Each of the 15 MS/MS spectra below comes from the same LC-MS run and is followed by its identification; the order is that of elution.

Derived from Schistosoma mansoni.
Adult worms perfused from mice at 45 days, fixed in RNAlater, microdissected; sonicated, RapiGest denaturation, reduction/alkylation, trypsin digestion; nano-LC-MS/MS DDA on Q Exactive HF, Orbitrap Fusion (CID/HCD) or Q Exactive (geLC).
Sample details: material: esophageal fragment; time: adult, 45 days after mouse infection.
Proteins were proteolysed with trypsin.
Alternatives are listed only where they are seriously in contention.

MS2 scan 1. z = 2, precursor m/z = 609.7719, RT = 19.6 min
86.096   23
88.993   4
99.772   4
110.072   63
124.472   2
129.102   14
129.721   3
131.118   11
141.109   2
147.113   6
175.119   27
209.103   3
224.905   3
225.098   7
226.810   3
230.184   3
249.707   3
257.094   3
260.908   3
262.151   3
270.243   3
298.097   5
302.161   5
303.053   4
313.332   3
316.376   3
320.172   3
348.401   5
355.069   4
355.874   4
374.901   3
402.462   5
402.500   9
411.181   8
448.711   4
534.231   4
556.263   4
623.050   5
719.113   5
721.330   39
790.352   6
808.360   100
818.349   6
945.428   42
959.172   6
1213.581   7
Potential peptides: {"LC(+57.02)HSSAIC(+57.02)DR": "90%"}
Elemental formula: C47H79N17O17S2
Mass error: +0.9 ppm
Cleavages seen: 4 of 9
Measured neutral mass: 1217.529 Da
Assignments: 86.096 = imm(L/I); 110.072 = imm(H); 175.119 = y1; 225.098 = int HS; 298.097 = int C(+57.02)H; 411.181 = b3; 721.330 = y6; 790.352 = y7-18; 808.360 = y7; 945.428 = y8

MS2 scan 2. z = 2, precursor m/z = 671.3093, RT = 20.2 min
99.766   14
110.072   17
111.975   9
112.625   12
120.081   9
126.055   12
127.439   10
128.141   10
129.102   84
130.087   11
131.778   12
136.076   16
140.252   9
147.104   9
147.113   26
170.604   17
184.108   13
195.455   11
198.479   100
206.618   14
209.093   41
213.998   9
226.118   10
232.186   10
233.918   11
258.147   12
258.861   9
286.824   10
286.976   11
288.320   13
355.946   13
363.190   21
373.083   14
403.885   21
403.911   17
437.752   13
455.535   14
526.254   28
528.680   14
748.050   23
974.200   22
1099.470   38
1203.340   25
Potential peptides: {"NKGC(+57.02)ENLYSEK": "90%"}
Elemental formula: C55H88N16O21S
Mass error: +0.7 ppm
Cleavages seen: 4 of 10
Measured neutral mass: 1340.604 Da
Assignments: 129.102 = y1-18; 130.087 = y1-17; 136.076 = imm(Y); 147.113 = y1; 226.118 = b2-17; 258.147 = y2-18; 363.190 = y3; 526.254 = y4; 1099.470 = y9

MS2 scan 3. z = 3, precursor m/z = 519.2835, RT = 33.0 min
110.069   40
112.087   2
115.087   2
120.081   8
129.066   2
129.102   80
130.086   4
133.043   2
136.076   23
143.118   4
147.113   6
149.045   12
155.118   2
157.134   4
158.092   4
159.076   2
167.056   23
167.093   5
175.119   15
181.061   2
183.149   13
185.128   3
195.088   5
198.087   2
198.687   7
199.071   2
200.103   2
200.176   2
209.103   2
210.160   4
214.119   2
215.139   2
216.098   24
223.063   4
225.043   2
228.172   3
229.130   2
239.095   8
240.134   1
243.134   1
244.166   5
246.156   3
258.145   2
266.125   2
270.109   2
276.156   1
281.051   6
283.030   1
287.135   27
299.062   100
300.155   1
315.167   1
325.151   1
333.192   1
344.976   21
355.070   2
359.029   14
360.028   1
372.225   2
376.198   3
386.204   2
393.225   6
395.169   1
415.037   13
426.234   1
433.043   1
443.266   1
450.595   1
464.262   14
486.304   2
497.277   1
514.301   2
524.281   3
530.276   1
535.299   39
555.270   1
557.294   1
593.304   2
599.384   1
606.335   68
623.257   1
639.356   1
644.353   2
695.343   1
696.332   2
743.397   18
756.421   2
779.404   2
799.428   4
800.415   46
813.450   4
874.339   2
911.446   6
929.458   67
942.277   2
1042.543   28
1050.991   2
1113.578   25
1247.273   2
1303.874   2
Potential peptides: {"KVSQAIEGHAAAFAR": "99%"}
Elemental formula: C68H110N22O20
Mass error: +1.3 ppm
Cleavages seen: 12 of 14
Measured neutral mass: 1554.829 Da
Assignments: 110.069 = imm(H); 112.087 = imm(R-17); 120.081 = imm(F); 157.134 = int AI-28; 158.092 = y1-17; 167.093 = int GH-28; 175.119 = y1; 185.128 = int AI; 195.088 = int GH; 198.087 = int SQ-18; 200.103 = int QA; 200.176 = a2; 209.103 = int HA; 210.160 = b2-18; 214.119 = int AAA; 215.139 = int IE-28; 216.098 = int SQ; 228.172 = b2; 229.130 = y2-17; 243.134 = int IE; 246.156 = y2; 266.125 = int GHA; 287.135 = int SQA; 300.155 = int IEG; 315.167 = int VSQ; 376.198 = y3-17; 386.204 = int VSQA; 393.225 = y3; 395.169 = int EGHA; 426.234 = b4-17; 443.266 = b4; 464.262 = y4; 486.304 = a5; 497.277 = b5-17; 514.301 = b5; 535.299 = y5; 557.294 = y11^2; 606.335 = y6; 743.397 = y7; 756.421 = b7; 800.415 = y8; 813.450 = b8; 911.446 = y9-18; 929.458 = y9; 1042.543 = y10; 1113.578 = y11

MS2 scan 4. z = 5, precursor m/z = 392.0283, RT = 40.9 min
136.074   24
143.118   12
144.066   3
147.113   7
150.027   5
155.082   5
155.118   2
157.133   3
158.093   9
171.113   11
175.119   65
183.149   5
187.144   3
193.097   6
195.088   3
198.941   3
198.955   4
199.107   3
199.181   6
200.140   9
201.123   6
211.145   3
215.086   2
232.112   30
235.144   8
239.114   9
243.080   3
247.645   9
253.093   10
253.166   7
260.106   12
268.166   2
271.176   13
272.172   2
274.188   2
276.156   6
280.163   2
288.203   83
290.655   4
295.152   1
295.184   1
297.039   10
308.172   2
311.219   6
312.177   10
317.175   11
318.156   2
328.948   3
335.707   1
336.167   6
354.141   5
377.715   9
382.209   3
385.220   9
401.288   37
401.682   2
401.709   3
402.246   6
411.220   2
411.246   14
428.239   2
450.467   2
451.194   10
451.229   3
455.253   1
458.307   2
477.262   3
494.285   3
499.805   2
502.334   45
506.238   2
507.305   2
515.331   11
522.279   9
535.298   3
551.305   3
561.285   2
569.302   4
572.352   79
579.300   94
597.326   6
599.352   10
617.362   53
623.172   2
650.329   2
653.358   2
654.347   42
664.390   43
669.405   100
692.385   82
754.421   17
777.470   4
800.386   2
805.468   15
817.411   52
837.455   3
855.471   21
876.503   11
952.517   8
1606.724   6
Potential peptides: {"LRDHGLLAKPTHDTIIR": "99%"}
Elemental formula: C86H146N28O24
Mass error: -0.7 ppm
Cleavages seen: 14 of 16
Measured neutral mass: 1955.105 Da
Assignments: 143.118 = int GL-28; 158.093 = y1-17; 171.113 = int GL; 175.119 = y1; 195.088 = int HG; 199.107 = int PT; 200.140 = int AK; 239.114 = int TH; 253.093 = int DH; 253.166 = b2-17; 271.176 = y2-17; 288.203 = y2; 308.172 = int HGL; 318.156 = int PTH-18; 336.167 = int PTH; 354.141 = int THD; 377.715 = y6^2; 385.220 = b3; 401.288 = y3; 428.239 = y7^2; 451.194 = int PTHD; 494.285 = b9-17^2; 502.334 = y4; 522.279 = b4; 551.305 = a5; 561.285 = b5-18; 579.300 = b5; 599.352 = y5-18; 617.362 = y5; 664.390 = a6; 692.385 = b6; 754.421 = y6; 777.470 = a7; 805.468 = b7; 837.455 = y7-18; 855.471 = y7; 876.503 = b8; 952.517 = y8
Probable co-eluting peptide: IPGINIR [z=2] - 211.145 = b2; 268.166 = b3; 402.246 = y3; 515.331 = y4; 572.352 = y5; 669.405 = y6

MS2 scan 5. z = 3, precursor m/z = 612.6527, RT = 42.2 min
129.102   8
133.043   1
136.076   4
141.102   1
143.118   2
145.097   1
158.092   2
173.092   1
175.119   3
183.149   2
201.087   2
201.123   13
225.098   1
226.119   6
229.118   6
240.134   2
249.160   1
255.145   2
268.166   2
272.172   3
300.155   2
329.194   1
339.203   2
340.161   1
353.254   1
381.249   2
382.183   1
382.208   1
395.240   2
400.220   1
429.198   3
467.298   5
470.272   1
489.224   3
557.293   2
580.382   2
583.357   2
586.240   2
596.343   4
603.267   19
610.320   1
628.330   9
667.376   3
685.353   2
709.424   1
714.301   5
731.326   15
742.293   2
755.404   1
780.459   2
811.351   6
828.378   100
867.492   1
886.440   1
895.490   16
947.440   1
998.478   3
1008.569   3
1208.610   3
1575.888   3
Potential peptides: {"DLAEKAPIGIPQNC(+57.02)GPR": "99%"}
Elemental formula: C78H130N24O25S
Mass error: +0.2 ppm
Cleavages seen: 14 of 16
Measured neutral mass: 1834.936 Da
Assignments: 133.043 = imm(C(cam)); 158.092 = y1-17; 173.092 = int AE-28; 175.119 = y1; 201.087 = int AE; 201.123 = a2; 226.119 = int PQ; 229.118 = b2; 255.145 = y2-17; 268.166 = int PIG; 272.172 = y2; 300.155 = b3; 329.194 = y3; 339.203 = int IPQ; 340.161 = int PQN; 381.249 = int PIGI; 400.220 = int AEKA; 429.198 = b4; 489.224 = y4; 557.293 = b5; 586.240 = y5-17; 603.267 = y5; 610.320 = b6-18; 628.330 = b6; 714.301 = y6-17; 731.326 = y6; 811.351 = y7-17; 828.378 = y7; 867.492 = a9; 895.490 = b9; 998.478 = y9; 1008.569 = b10

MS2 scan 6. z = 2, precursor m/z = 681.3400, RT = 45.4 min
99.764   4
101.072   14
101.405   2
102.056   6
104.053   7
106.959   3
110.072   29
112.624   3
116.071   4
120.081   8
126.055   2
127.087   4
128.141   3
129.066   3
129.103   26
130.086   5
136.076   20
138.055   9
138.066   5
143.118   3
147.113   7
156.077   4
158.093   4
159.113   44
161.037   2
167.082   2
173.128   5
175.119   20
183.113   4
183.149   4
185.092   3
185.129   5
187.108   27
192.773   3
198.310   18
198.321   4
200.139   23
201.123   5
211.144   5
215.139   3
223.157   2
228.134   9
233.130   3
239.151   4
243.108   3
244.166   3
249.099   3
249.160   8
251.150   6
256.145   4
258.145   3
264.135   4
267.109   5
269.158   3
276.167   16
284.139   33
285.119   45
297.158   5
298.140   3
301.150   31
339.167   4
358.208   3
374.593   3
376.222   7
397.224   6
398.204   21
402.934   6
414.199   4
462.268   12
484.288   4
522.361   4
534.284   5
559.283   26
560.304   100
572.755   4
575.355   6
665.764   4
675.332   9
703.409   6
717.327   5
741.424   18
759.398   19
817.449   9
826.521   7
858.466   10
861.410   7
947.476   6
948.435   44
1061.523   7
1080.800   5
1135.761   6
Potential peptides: {"SVNLSWDPSTQK": "99%"}
Elemental formula: C59H92N16O21
Mass error: +2.3 ppm
Cleavages seen: 8 of 11
Measured neutral mass: 1360.665 Da
Assignments: 101.072 = imm(Q); 129.103 = y1-18; 130.086 = y1-17; 147.113 = y1; 159.113 = a2; 187.108 = b2; 258.145 = y2-17; 301.150 = b3; 358.208 = y3-18; 376.222 = y3; 414.199 = int PSTQ; 560.304 = y5; 675.332 = y6; 861.410 = y7; 948.435 = y8; 1061.523 = y9
Probable co-eluting peptide: VRVEISGLNEQNQISVTR [z=3] - 175.119 = y1; 276.167 = y2; 462.268 = y4; 484.288 = b4; 575.355 = y5; 703.409 = y6; 741.424 = b7; 817.449 = y7

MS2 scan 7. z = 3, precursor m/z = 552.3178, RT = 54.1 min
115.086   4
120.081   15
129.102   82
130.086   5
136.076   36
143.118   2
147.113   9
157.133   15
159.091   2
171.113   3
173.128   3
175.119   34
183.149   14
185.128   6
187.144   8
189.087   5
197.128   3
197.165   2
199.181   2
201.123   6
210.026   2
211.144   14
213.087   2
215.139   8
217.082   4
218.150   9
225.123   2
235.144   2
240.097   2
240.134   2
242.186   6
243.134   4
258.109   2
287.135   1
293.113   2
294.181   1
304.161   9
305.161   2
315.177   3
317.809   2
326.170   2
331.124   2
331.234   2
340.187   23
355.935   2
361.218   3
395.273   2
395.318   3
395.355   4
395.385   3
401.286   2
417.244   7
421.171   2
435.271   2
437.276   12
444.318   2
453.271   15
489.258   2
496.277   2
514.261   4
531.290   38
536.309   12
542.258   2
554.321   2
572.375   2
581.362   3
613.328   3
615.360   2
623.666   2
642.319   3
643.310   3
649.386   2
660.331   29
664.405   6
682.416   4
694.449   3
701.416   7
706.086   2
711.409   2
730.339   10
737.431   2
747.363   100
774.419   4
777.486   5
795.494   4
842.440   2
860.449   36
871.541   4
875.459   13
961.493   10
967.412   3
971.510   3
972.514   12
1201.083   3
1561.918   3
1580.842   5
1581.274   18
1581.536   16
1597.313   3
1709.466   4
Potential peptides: {"LKPLELTLSENLER": "99%"}
Elemental formula: C73H127N19O24
Mass error: +0.9 ppm
Cleavages seen: 10 of 13
Measured neutral mass: 1653.932 Da
Assignments: 175.119 = y1; 218.150 = b4-17^2; 242.186 = b2; 287.135 = y2-17; 304.161 = y2; 331.124 = int SEN; 340.187 = int PLE; 417.244 = y3; 453.271 = int PLEL; 514.261 = y4-17; 531.290 = y4; 554.321 = b10-17^2; 581.362 = b5; 642.319 = y5-18; 643.310 = y5-17; 660.331 = y5; 694.449 = b6; 730.339 = y6-17; 747.363 = y6; 777.486 = b7-18; 795.494 = b7; 842.440 = y7-18; 860.449 = y7; 961.493 = y8

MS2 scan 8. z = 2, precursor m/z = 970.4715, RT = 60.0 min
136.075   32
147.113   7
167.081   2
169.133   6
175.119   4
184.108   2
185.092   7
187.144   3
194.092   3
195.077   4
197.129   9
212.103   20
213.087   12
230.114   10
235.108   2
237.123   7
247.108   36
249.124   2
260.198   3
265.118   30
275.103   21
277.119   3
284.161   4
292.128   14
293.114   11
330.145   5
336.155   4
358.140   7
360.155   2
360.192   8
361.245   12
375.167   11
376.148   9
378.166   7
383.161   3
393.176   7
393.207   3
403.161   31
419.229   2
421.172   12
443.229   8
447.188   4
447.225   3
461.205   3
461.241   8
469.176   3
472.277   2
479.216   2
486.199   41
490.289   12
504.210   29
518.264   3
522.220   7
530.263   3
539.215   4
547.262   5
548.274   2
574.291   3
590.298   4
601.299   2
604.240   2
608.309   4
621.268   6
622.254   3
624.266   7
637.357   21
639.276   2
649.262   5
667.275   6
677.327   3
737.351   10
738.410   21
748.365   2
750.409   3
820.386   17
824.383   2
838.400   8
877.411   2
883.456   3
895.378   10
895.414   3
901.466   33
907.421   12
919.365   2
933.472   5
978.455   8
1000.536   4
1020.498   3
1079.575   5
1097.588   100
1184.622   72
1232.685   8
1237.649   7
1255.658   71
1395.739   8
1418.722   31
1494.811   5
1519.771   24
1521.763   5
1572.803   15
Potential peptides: {"EYQTYASPVYTFETIK": "99%"}
Elemental formula: C91H130N18O29
Mass error: +1.7 ppm
Cleavages seen: 14 of 15
Measured neutral mass: 1938.928 Da
Assignments: 136.075 = imm(Y); 147.113 = y1; 167.081 = int SP-18; 169.133 = int PV-28; 185.092 = int SP; 197.129 = int PV; 212.103 = int QT-18; 230.114 = int QT; 235.108 = int YA; 249.124 = int TF; 260.198 = y2; 265.118 = a2; 275.103 = b2-18; 277.119 = int FE; 284.161 = int SPV; 292.128 = int YQ; 293.114 = b2; 336.155 = int TYA; 360.155 = int TFE-18; 360.192 = int PVY; 361.245 = y3; 378.166 = int TFE; 393.176 = a3; 403.161 = b3-18; 421.172 = b3; 447.225 = int SPVY; 461.241 = int PVYT; 472.277 = y4-18; 479.216 = int TFET; 490.289 = y4; 504.210 = b4-18; 522.220 = b4; 608.309 = int PVYTF; 637.357 = y5; 667.275 = b5-18; 737.351 = int PVYTFE; 738.410 = y6; 883.456 = y7-18; 901.466 = y7; 1000.536 = y8; 1079.575 = y9-18; 1097.588 = y9; 1184.622 = y10; 1237.649 = y11-18; 1255.658 = y11; 1418.722 = y12; 1519.771 = y13

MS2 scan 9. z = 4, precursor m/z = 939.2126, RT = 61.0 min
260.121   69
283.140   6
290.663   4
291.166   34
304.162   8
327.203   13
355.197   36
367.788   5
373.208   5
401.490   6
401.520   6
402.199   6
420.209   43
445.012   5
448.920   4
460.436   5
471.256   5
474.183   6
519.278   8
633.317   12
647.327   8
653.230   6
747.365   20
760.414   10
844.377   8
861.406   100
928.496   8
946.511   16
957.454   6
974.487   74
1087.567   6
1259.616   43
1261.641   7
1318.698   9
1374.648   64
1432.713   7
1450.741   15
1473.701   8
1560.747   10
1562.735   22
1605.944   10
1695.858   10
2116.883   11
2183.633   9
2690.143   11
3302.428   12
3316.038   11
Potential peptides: {"SATLPANVQHLSVMSNSNTLQSVDGDLLNNNVEGSK": "90%"}
Elemental formula: C155H257N47O59S
Mass error: -1.7 ppm
Cleavages seen: 15 of 35
Measured neutral mass: 3752.821 Da
Assignments: 260.121 = b3; 283.140 = int PAN; 291.166 = y3; 355.197 = b4-18; 373.208 = b4; 402.199 = y4-18; 420.209 = y4; 519.278 = y5; 633.317 = y6; 647.327 = int PANVQH; 747.365 = y7; 844.377 = y8-17; 861.406 = y8; 957.454 = y9-17; 974.487 = y9; 1087.567 = y10; 1259.616 = y12; 1318.698 = b13; 1374.648 = y13; 1432.713 = b14-17; 1473.701 = y14; 1560.747 = y15

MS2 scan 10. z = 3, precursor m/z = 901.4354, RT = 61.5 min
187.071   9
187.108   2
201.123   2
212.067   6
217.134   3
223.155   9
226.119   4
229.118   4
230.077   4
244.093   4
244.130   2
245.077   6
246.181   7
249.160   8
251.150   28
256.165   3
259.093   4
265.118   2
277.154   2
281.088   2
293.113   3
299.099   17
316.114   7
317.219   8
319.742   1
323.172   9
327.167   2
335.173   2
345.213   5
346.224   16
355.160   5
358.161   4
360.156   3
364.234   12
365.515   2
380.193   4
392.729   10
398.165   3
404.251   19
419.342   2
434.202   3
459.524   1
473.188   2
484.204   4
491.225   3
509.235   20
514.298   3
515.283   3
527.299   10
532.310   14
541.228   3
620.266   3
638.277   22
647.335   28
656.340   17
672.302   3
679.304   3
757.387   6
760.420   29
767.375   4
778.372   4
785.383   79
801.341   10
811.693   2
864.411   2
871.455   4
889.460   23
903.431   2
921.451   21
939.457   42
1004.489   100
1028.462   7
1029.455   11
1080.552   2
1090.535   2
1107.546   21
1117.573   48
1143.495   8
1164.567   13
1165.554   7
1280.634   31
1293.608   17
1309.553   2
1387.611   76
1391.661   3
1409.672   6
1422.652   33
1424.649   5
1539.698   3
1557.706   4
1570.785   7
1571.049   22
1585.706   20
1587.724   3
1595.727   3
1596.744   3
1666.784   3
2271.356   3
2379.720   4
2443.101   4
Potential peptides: {"HLLYEEPGPAGEEYIDELDQSAVK": "99%"}
Elemental formula: C120H180N28O43
Mass error: +3.1 ppm
Cleavages seen: 20 of 23
Measured neutral mass: 2701.284 Da
Assignments: 187.071 = int GE; 201.123 = int ID-28; 223.155 = a2; 226.119 = int GPA; 229.118 = int ID; 244.093 = int DQ; 245.077 = int DE; 246.181 = y2; 249.160 = int LY-28; 251.150 = b2; 259.093 = int EE; 265.118 = int YE-28; 277.154 = int LY; 293.113 = int YE; 316.114 = int GEE; 317.219 = y3; 323.172 = int PGPA; 346.224 = b3-18; 355.160 = int PAGE; 358.161 = int IDE; 364.234 = b3; 380.193 = int PGPAG; 404.251 = y4; 473.188 = int DELD; 484.204 = int PAGEE; 509.235 = int PGPAGE; 514.298 = y5-18; 515.283 = y5-17; 527.299 = b4; 532.310 = y5; 647.335 = y6; 656.340 = b5; 757.387 = a6; 760.420 = y7; 767.375 = b6-18; 785.383 = b6; 871.455 = y8-18; 889.460 = y8; 921.451 = b8-18; 939.457 = b8; 1004.489 = y9; 1107.546 = b10; 1117.573 = y10; 1164.567 = b11; 1280.634 = y11; 1293.608 = b12; 1391.661 = y12-18; 1409.672 = y12; 1422.652 = b13; 1585.706 = b14; 1666.784 = y15

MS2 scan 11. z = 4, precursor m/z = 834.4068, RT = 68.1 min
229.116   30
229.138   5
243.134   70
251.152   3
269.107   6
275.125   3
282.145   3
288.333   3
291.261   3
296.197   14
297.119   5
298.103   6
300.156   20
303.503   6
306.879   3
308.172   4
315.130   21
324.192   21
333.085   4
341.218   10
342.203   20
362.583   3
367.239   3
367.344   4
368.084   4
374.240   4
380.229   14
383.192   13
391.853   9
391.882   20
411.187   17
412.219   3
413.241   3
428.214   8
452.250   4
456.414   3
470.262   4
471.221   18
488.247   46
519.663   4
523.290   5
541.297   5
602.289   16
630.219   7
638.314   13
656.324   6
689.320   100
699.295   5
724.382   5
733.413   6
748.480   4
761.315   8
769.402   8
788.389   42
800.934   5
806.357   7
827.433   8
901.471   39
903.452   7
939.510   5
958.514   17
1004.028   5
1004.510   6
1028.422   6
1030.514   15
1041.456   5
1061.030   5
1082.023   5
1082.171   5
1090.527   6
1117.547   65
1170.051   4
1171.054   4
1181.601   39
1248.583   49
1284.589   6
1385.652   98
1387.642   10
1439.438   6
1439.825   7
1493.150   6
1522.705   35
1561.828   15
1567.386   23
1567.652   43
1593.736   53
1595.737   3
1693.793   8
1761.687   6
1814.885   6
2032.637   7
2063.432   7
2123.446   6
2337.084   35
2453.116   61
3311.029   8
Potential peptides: {"ELVQADLLDGC(+57.02)DSLLVAHHMSELVSNPSER": "99%"}
Elemental formula: C140H228N40O50S2
Mass error: +0.3 ppm
Cleavages seen: 20 of 29
Measured neutral mass: 3333.598 Da
Assignments: 243.134 = b2; 269.107 = int HM; 275.125 = int HH; 300.156 = int ADL; 308.172 = int VAH; 315.130 = int QAD; 324.192 = b3-18; 333.085 = int DGC(+57.02); 341.218 = int LVQ; 342.203 = b3; 413.241 = int ADLL; 428.214 = int QADL; 452.250 = b4-18; 470.262 = b4; 471.221 = y4-17; 488.247 = y4; 523.290 = b5-18; 541.297 = b5; 602.289 = y5; 638.314 = b6-18; 656.324 = b6; 689.320 = y6; 769.402 = b7; 788.389 = y7; 901.471 = y8; 903.452 = y16^2; 1030.514 = y9; 1061.030 = y19^2; 1117.547 = y10; 1248.583 = y11; 1385.652 = y12; 1522.705 = y13; 1593.736 = y14; 2453.116 = y22

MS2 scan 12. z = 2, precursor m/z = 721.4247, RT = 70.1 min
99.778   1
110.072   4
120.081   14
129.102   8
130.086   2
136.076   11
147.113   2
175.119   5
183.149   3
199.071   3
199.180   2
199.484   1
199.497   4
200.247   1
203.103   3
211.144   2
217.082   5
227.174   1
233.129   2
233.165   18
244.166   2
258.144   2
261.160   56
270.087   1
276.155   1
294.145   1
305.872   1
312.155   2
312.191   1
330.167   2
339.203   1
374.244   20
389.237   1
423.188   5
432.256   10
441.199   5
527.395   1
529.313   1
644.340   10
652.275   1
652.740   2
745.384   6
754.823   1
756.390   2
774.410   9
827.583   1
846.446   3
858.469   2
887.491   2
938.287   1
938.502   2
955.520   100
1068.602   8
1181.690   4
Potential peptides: {"IFLLPITPDSVAR": "99%"}
Elemental formula: C68H112N16O18
Mass error: +0.6 ppm
Cleavages seen: 8 of 12
Measured neutral mass: 1440.835 Da
Assignments: 120.081 = imm(F); 175.119 = y1; 183.149 = int LP-28; 199.180 = int LL-28; 211.144 = int LP; 227.174 = int LL; 233.165 = a2; 258.144 = int SVA; 261.160 = b2; 312.191 = int PIT; 374.244 = b3; 432.256 = y4; 644.340 = y6; 745.384 = y7; 858.469 = y8; 938.502 = y9-17; 955.520 = y9; 1068.602 = y10; 1181.690 = y11

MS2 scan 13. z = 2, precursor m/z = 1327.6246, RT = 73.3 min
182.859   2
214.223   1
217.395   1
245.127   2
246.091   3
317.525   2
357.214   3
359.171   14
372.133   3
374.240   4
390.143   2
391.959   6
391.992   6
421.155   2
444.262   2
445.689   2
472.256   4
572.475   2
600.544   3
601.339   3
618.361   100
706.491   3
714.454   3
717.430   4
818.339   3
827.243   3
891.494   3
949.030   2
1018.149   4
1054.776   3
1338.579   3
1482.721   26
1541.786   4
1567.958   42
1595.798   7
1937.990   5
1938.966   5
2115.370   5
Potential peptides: {"NMSGYYTLEIGNESGFSSVPFNLK": "90%"}
Elemental formula: C119H176N28O39S
Mass error: -0.9 ppm
Cleavages seen: 9 of 23
Measured neutral mass: 2653.235 Da
Assignments: 245.127 = int PF; 246.091 = b2; 357.214 = y3-17; 359.171 = int PFN; 372.133 = b4-18; 374.240 = y3; 390.143 = b4; 472.256 = int PFNL; 601.339 = y5-17; 618.361 = y5; 717.430 = y6; 891.494 = y8; 1482.721 = y14; 1595.798 = y15; 1938.966 = y18

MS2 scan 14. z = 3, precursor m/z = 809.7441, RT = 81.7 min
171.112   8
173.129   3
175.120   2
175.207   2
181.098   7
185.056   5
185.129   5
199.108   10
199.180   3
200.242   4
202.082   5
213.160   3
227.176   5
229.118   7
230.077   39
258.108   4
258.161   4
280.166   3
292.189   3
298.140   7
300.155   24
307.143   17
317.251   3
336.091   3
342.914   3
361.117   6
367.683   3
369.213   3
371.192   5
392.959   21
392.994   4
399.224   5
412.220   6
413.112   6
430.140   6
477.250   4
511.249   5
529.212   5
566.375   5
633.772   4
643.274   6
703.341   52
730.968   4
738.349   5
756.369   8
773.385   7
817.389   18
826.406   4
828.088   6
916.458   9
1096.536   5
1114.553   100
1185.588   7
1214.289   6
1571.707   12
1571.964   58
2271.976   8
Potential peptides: {"DNMSVLLVALDAAPTVNPEAVC(+57.02)K": "90%"}
Elemental formula: C104H175N27O35S2
Mass error: -3.3 ppm
Cleavages seen: 10 of 22
Measured neutral mass: 2426.210 Da
Assignments: 171.112 = int VA; 181.098 = int PT-18; 185.129 = int AL; 199.108 = int PT; 199.180 = int LL-28; 202.082 = a2; 213.160 = int VL; 227.176 = int LL; 229.118 = int LD; 230.077 = b2; 258.108 = int DAA; 298.140 = int PEA; 300.155 = int ALD; 307.143 = y2; 361.117 = b3; 369.213 = int APTV; 371.192 = int ALDA; 399.224 = int VALD; 412.220 = int PTVN; 430.140 = b4-18; 477.250 = y4; 529.212 = b5-18; 643.274 = b6-17; 703.341 = y6; 756.369 = b7-17; 773.385 = b7; 817.389 = y7; 916.458 = y8; 1096.536 = y10-18; 1114.553 = y10; 1185.588 = y11

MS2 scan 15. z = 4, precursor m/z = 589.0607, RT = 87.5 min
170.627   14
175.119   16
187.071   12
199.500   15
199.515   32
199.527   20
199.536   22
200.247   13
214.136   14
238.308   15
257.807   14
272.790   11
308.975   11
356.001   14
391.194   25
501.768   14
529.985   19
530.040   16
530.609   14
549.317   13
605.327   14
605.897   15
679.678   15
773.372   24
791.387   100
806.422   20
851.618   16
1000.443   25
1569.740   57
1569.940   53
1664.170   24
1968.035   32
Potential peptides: {"VQHALAEGLSVIAC(+57.02)IGETLSER": "90%"}
Elemental formula: C100H169N29O34S
Mass error: +1.3 ppm
Cleavages seen: 6 of 21
Measured neutral mass: 2352.214 Da
Assignments: 175.119 = y1; 391.194 = y3; 549.317 = b5; 605.327 = y5; 773.372 = y7-18; 791.387 = y7; 806.422 = b8